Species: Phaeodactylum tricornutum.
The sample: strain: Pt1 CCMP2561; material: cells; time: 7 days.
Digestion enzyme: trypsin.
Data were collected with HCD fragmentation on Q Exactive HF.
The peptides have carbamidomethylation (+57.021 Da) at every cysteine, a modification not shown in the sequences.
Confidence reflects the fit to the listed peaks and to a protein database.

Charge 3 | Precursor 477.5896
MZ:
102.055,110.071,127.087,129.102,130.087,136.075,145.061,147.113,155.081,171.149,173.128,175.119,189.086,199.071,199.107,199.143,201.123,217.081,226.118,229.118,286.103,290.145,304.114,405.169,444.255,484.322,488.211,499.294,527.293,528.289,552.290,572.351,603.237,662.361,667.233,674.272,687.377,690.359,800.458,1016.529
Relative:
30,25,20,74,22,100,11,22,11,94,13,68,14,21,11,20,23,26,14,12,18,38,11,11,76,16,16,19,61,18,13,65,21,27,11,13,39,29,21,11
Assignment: VVESSELDKPATR - 99%
Modified residues: none
Chemical formula: C60H103N17O23
Calculated mass: 1429.7413 Da
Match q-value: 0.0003
Organism: Phaeodactylum tricornutum
Precursor neutral mass: 1429.747 Da
Order taken from the database: S5-E6, P10-T12
Ion assignments:
175.119 y1
444.255 y4
572.351 y5
687.377 y6
800.458 y7
1016.529 y9
552.290 y10++
199.143 b2
171.149 a2
286.103 ESS-H2O internal
304.114 ESS internal
102.055 immonium E